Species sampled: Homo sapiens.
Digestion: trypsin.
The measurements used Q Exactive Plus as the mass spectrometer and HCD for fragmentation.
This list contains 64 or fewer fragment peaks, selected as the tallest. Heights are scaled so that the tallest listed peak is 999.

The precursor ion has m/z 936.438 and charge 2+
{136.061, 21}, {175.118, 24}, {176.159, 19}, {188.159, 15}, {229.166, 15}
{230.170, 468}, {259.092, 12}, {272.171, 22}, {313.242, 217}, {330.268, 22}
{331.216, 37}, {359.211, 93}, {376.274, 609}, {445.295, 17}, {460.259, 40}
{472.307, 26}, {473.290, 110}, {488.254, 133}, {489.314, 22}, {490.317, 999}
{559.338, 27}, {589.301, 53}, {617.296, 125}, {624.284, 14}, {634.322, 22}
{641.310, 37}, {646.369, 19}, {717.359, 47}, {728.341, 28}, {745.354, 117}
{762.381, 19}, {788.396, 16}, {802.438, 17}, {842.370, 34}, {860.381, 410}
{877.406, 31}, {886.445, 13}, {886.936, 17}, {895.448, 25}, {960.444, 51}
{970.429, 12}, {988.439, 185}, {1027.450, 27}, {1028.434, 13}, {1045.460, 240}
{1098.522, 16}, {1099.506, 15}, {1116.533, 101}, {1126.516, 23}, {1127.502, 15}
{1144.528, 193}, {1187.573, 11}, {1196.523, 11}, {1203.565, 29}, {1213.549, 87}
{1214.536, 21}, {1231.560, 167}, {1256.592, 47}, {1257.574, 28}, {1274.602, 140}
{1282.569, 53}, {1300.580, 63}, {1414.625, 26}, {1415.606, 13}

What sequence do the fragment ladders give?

Since the precursor at m/z 936.438 has charge 2+, its neutral mass is 1870.861 Da.

y ladder from the C-terminus, baseline water + proton = 19.018:
y1 376.274: +357.256 = K(+229.16)
y2 490.317: +114.043 = N
y3 641.310: +150.993 = C(+47.98)
y4 728.341: +87.031 = S
Step from the last y ion to MH+: 1143.53 = a gap, left open

We read the b series from the N-terminus, starting from a proton (1.007):
b1 359.211: +358.204 = E with the terminal +229.16
b2 488.254: +129.043 = E
b3 617.296: +129.042 = E
b4 745.354: +128.058 = Q
b5 860.381: +115.027 = D
b6 988.439: +128.058 = Q
b7 1045.460: +57.021 = G
b8 1144.528: +99.068 = V
b9 1231.560: +87.032 = S
Step from the final b ion to the whole peptide (MH+ - H2O): 622.30 = a gap, left open

The match is (tmt)-EEEQDQGVSC(triox)NK(tmt) (calculated mass 1870.862 Da).

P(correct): 0.90
Fragment matches:
490.317  y(2)
376.274  y(1)
230.170  whole tag
860.381  b(5)
1045.460  b(7)
1144.528  b(8)
988.439  b(6)
1231.560  b(9)
488.254  b(2)
617.296  b(3)
745.354  b(4)
473.290  y(2)-NH3
1116.533  a(8)
359.211  b(1)
1213.549  b(9)-H2O
589.301  a(3)
960.444  a(6)
717.359  a(4)
460.259  a(2)
641.310  y(3)
331.216  a(1)
842.370  b(5)-H2O
1203.565  a(9)
728.341  y(4)
1027.450  b(7)-H2O
472.307  y(2)-H2O
1126.516  b(8)-H2O
1214.536  b(9)-NH3
624.284  y(3)-NH3
1028.434  b(7)-NH3
970.429  b(6)-H2O
259.092  int(EE)